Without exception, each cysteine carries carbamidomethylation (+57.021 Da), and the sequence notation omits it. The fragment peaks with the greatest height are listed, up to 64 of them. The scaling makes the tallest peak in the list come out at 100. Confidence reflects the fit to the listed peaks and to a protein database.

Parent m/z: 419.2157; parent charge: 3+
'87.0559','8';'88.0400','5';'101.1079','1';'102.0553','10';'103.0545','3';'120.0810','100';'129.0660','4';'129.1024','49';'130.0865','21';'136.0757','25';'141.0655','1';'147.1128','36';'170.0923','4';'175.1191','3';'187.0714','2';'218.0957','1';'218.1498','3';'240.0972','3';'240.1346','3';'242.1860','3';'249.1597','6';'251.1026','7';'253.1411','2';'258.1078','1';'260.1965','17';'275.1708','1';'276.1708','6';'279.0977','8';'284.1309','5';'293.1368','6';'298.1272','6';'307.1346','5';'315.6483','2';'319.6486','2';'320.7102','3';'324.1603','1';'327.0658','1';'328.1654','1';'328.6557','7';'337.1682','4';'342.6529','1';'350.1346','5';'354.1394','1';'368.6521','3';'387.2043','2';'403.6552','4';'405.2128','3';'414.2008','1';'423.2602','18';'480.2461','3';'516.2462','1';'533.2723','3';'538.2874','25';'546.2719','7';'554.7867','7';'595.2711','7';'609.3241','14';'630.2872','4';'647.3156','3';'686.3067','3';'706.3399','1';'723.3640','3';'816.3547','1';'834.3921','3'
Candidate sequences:
1) FKEQNADYLK (secure, 99%)
PTMs: none
Precursor mass error: +0.7 ppm
Intensity explained: 79%
Backbone bonds with an ion: 9 of 9
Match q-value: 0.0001
Measured neutral mass: 1254.625 Da
Order not fixed by the main ion series: none
Assignments: imm(F) = 120.08; y1-H2O = 129.10; y1 = 147.11; imm(Y) = 136.08; y4 = 538.29; y1-NH3 = 130.09; y3 = 423.26; y2 = 260.20; y5 = 609.32; imm(E) = 102.06; internal-DY = 279.10; imm(N) = 87.06; y9 2+ = 554.79; internal-DY-CO = 251.10; b2 = 276.17; internal-ADY = 350.13; imm(D) = 88.04; b5-NH3 = 630.29; internal-EQ-H2O = 240.10; b3 = 405.21; b5 = 647.32; y2-H2O = 242.19; b4 = 533.27; y7-NH3 = 834.39; y6 = 723.36; b3-H2O = 387.20; b5-NH3 2+ = 315.65; internal-AD = 187.07; internal-EQ = 258.11; b5 2+ = 324.16; b7-NH3 = 816.35; imm(K) = 101.11; y6-NH3 = 706.34; b4-NH3 = 516.25

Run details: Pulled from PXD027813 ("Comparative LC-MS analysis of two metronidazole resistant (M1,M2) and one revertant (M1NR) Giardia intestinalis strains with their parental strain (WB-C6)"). The sample is from Giardia lamblia ATCC 50803. Experimental condition: material: trophozoite cells; medium: TYI-S-33; strain: WB-C6; genotype: parental, metronidazole sensitive. Protein cleavage by trypsin. The fragmentation method was HCD, and the measurements were made on Q Exactive Plus.